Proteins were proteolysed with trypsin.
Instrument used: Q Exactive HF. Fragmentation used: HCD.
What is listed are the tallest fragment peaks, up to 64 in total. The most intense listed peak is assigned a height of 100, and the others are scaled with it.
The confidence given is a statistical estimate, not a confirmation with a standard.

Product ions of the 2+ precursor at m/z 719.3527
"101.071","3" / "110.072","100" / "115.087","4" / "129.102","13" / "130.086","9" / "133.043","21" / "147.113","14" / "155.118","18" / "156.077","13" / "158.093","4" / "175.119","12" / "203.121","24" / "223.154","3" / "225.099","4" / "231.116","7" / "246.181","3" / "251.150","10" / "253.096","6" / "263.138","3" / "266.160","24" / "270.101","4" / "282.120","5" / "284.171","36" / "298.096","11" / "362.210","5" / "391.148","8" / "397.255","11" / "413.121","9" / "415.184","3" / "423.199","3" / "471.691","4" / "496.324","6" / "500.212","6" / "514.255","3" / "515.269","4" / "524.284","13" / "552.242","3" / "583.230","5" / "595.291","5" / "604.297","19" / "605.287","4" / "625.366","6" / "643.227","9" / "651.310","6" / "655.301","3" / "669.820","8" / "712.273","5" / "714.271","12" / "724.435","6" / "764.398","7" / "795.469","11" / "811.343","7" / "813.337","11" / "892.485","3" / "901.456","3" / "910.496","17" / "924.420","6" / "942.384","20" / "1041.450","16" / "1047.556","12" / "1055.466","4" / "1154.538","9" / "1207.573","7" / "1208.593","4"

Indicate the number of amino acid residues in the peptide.
The peptide has 12 residues.

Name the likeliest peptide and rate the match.
VMC(+57.02)HDAVEVLHK
How sure: 99%
Could also be: -

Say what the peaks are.
110.07 -> imm H | 129.10 -> y1-H2O | 130.09 -> y1-NH3 | 133.04 -> imm C(cam) | 147.11 -> y1 | 203.12 -> a2 | 223.15 -> internal LH-CO | 231.12 -> b2 | 251.15 -> internal LH | 266.16 -> y2-H2O | 270.10 -> internal C(+57.02)H-CO | 284.17 -> y2 | 298.10 -> internal C(+57.02)H | 391.15 -> b3 | 397.26 -> y3 | 413.12 -> internal C(+57.02)HD | 415.18 -> internal DAVE | 423.20 -> internal HDAV | 471.69 -> b8²⁺ | 496.32 -> y4 | 515.27 -> y9-H2O²⁺ | 524.28 -> y9²⁺ | 595.29 -> y10-H2O²⁺ | 604.30 -> y10²⁺ | 625.37 -> y5 | 643.23 -> b5 | 669.82 -> y11²⁺ | 714.27 -> b6 | 724.44 -> y6 | 795.47 -> y7 | 813.34 -> b7 | 892.49 -> y8-H2O | 910.50 -> y8 | 942.38 -> b8 | 1041.45 -> b9 | 1047.56 -> y9 | 1154.54 -> b10 | 1207.57 -> y10

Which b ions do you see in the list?
b2, b3, b5, b6, b7, b8, b9 and b10.

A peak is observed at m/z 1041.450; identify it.
m/z 1041.450 corresponds to b9, i.e. the first 9 residues (VMCHDAVEV), charge 1+.